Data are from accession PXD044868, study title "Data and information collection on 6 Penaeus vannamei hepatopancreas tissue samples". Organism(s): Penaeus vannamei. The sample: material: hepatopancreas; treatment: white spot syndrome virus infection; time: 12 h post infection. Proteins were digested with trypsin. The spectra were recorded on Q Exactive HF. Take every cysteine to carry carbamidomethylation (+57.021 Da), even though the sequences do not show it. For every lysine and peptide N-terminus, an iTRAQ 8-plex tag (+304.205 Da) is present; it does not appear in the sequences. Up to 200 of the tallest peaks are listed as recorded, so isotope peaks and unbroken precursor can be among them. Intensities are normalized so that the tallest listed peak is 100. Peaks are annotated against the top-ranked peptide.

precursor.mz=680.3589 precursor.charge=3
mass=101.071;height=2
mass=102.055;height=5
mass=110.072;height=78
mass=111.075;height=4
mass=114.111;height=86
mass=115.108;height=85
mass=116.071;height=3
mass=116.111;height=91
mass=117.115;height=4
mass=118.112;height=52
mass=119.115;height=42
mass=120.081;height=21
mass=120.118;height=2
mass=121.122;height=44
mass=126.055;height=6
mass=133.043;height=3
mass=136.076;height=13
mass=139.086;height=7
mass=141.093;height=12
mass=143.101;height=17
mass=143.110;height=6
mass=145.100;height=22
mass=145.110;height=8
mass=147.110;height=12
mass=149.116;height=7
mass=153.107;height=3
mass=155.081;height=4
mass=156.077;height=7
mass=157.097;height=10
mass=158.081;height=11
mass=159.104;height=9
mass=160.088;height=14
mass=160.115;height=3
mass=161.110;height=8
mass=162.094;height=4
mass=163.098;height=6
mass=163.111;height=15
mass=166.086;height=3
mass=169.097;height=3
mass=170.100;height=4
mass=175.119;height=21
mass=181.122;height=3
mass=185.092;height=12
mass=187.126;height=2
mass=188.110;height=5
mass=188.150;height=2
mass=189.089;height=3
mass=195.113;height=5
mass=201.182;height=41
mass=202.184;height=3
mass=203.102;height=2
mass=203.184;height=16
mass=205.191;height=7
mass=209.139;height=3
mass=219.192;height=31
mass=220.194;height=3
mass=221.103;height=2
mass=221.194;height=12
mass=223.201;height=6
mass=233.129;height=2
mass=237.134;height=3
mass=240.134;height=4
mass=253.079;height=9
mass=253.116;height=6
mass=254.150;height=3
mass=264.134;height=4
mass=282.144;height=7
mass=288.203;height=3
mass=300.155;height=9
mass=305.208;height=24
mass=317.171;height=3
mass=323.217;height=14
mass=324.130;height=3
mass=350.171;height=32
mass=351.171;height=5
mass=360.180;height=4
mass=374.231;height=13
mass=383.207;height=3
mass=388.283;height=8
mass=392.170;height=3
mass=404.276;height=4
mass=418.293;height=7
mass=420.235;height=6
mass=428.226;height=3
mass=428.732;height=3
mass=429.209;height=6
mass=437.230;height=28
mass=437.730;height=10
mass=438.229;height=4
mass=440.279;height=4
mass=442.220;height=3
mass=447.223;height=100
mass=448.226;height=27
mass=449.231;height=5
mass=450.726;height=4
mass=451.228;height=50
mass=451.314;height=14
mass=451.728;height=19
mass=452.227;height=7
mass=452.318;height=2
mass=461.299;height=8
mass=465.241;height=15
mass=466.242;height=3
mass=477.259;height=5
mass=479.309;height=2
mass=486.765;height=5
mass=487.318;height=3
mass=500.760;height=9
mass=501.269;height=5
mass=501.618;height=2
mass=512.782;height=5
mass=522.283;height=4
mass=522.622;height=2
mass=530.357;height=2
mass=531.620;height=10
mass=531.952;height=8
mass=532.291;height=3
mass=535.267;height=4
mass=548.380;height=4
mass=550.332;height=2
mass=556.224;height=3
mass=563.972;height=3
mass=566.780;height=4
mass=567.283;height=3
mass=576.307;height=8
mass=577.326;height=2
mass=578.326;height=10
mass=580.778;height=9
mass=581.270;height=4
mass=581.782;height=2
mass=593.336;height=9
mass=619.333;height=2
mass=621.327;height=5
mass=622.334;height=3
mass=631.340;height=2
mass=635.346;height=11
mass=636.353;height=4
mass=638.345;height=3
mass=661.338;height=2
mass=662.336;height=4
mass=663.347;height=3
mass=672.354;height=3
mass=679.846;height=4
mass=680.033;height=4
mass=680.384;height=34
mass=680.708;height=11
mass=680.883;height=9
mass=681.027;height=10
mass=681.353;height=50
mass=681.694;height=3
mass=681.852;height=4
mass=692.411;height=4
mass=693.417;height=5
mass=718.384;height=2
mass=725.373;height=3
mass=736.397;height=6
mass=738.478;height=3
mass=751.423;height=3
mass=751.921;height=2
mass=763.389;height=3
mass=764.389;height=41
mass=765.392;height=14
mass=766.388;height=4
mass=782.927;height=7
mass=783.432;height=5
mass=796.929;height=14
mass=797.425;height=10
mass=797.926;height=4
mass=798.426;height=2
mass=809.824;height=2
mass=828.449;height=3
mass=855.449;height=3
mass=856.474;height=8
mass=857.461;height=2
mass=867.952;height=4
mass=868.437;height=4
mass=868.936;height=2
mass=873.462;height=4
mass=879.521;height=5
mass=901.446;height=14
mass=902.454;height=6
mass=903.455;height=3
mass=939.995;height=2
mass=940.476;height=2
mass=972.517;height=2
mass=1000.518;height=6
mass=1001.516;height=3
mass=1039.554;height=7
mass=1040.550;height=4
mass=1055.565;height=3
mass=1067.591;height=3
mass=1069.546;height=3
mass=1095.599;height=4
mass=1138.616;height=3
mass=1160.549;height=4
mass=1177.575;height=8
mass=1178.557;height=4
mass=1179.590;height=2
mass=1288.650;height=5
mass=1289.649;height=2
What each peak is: 102.06 (immonium E); 110.07 (immonium H); 111.08 (immonium H isotope); 114.11 (reporter ion); 115.11 (reporter ion); 116.11 (reporter ion); 117.12 (reporter ion); 118.11 (reporter ion); 119.12 (reporter ion); 120.12 (reporter ion); 121.12 (reporter ion); 133.04 (immonium C(cam)); 166.09 (y1); 253.12 (y2); 264.13 (internal-PPS-H2O); 282.14 (internal-PPS); 300.16 (internal-LGE); 324.13 (internal-GEH); 350.17 (y3); 351.17 (y3 isotope); 429.21 (y4-H2O); 442.22 (b5-H2O++); 447.22 (y4); 448.23 (y4 isotope); 449.23 (y4 2nd isotope); 451.23 (b5++); 451.73 (b5++ isotope); 452.23 (b5++ 2nd isotope); 465.24 (b1); 466.24 (b1 isotope); 500.76 (b6++); 550.33 (a2); 578.33 (b2); 580.78 (b7++); 635.35 (b3); 636.35 (b3 isotope); 638.35 (y8++); 736.40 (a4); 764.39 (b4); 765.39 (b4 isotope); 796.93 (b8++); 797.43 (b8++ isotope); 797.93 (b8++ 2nd isotope); 798.43 (b8++ 3rd isotope); 879.52 (y5); 901.45 (b5); 902.45 (b5 isotope); 903.46 (b5 2nd isotope); 972.52 (a6); 1000.52 (b6); 1001.52 (b6 isotope); 1039.55 (y6); 1040.55 (y6 isotope); 1138.62 (y7); 1160.55 (b7)
Likeliest peptide: CLGEHVCKPPSF (almost certain, 99%)
Molecular formula: C76[13C]14H143N23[15N]2O24S2
Calculated mass: 2038.0590 Da
Explained intensity: 50%
Cleavages seen: 11 of 11
Observed mass: 2038.055 Da
Peptide ends: one end was not made by the enzyme
Order not fixed by the main ion series: none